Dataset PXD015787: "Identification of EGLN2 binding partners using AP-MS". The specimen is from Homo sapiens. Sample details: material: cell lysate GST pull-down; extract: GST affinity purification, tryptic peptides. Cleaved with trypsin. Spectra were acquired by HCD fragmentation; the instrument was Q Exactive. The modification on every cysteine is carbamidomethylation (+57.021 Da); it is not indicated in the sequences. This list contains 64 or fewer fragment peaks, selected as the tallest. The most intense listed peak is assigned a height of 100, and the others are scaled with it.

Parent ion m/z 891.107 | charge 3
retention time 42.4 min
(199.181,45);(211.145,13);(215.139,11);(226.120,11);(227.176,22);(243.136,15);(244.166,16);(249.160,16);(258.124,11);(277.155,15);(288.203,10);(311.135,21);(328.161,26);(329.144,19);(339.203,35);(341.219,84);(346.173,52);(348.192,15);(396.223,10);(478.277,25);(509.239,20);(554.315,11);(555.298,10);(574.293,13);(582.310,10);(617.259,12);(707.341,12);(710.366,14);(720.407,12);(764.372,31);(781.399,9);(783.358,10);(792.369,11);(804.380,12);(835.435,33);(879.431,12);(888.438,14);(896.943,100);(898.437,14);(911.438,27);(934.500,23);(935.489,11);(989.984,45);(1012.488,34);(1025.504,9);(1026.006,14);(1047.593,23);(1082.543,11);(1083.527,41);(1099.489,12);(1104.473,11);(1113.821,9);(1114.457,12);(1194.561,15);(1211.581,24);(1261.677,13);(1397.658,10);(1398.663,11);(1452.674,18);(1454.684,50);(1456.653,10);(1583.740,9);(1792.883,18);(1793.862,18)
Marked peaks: y2 (244.166), y3 (341.219), y4 (478.277), y7 (707.341), y8 (764.372), y9 (911.438), y10 (1012.488), y11 (1083.527), y12 (1211.581), y13 (1397.658), y14 (1454.684), y17 (1792.883), y17(2+) (896.943), y18(2+) (989.984), y19(2+) (1025.504), b3 (346.173), b4 (509.239), b7 (879.431), y12-17 (1194.561), y15-17(2+) (783.358), y17-17(2+) (888.438), b3-18 (328.161), b3-17 (329.144), internal-PL (211.145), internal-YI-28 (249.160), internal-AW (258.124), internal-YI (277.155), internal-PLQ (339.203), internal-YIA (348.192), internal-PLQG (396.223), internal-PLQGWQ (710.366), y19(2+) iso1 (1026.006), y13 iso1 (1398.663)
Peptide: SSK[Carbamyl]YIAWPLQGWQATFGGGDHPPK
How sure: strong
Modifications: carbamylation on K3
Calculated mass: 2670.2979 Da
Source protein: Glutathione S-transferase class-mu 26 kDa isozyme (P08515)
Position in protein: 195-218
Taxon: Schistosoma japonicum
Order taken from the database: S1-K3, P8-Q10, G18-D20, P23-K24